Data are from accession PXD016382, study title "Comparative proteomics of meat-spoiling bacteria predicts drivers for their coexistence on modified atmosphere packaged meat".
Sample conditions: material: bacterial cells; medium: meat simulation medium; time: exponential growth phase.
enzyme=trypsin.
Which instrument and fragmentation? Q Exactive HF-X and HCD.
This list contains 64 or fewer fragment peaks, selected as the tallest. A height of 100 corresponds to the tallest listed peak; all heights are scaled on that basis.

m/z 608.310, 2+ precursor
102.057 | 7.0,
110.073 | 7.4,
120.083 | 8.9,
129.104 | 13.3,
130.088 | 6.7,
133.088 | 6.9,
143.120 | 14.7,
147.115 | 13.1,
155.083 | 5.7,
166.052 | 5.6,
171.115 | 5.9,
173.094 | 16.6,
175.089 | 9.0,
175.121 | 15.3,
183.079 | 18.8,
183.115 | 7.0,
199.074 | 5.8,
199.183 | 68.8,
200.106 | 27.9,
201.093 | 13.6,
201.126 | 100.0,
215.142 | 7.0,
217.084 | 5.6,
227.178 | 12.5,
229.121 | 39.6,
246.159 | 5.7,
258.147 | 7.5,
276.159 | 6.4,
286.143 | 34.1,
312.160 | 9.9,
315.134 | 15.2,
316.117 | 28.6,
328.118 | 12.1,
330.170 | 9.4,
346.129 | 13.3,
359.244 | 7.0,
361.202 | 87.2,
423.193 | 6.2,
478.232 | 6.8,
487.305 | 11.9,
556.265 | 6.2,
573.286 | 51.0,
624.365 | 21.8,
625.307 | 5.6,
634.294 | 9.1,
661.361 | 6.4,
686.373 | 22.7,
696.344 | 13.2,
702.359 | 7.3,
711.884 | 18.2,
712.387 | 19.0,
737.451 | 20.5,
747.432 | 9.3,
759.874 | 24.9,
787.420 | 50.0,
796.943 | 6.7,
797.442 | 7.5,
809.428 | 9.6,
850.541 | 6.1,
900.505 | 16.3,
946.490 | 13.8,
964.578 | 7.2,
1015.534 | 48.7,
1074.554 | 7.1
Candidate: AQ[+0.9840]DLTLPDWR 50%; alternatively AQDLTLPDWR picked at isotope +1 45%
Observed mass: 1214.605 Da
Marked peaks, taking the likeliest candidate:
102.057 | 7.0 "?",
110.073 | 7.4 "?",
120.083 | 8.9 "?",
129.104 | 13.3 "?",
130.088 | 6.7 "?",
133.088 | 6.9 "?",
143.120 | 14.7 "?",
147.115 | 13.1 "?",
155.083 | 5.7 "?",
166.052 | 5.6 "?",
171.115 | 5.9 "?",
173.094 | 16.6 "a2",
175.089 | 9.0 "?",
175.121 | 15.3 "y1",
183.079 | 18.8 "b2-H2O",
183.115 | 7.0 "?",
199.074 | 5.8 "?",
199.183 | 68.8 "?",
200.106 | 27.9 "?",
201.093 | 13.6 "?",
201.126 | 100.0 "?",
215.142 | 7.0 "?",
217.084 | 5.6 "?",
227.178 | 12.5 "?",
229.121 | 39.6 "?",
246.159 | 5.7 "?",
258.147 | 7.5 "?",
276.159 | 6.4 "?",
286.143 | 34.1 "?",
312.160 | 9.9 "DLT-H2O internal",
315.134 | 15.2 "?",
316.117 | 28.6 "b3",
328.118 | 12.1 "?",
330.170 | 9.4 "DLT internal",
346.129 | 13.3 "?",
359.244 | 7.0 "?",
361.202 | 87.2 "y2",
423.193 | 6.2 "?",
478.232 | 6.8 "?",
487.305 | 11.9 "?",
556.265 | 6.2 "?",
573.286 | 51.0 "y4",
624.365 | 21.8 "?",
625.307 | 5.6 "?",
634.294 | 9.1 "?",
661.361 | 6.4 "?",
686.373 | 22.7 "y5",
696.344 | 13.2 "?",
702.359 | 7.3 "?",
711.884 | 18.2 "?",
712.387 | 19.0 "?",
737.451 | 20.5 "?",
747.432 | 9.3 "?",
759.874 | 24.9 "?",
787.420 | 50.0 "y6",
796.943 | 6.7 "?",
797.442 | 7.5 "?",
809.428 | 9.6 "?",
850.541 | 6.1 "?",
900.505 | 16.3 "y7",
946.490 | 13.8 "?",
964.578 | 7.2 "?",
1015.534 | 48.7 "y8",
1074.554 | 7.1 "?"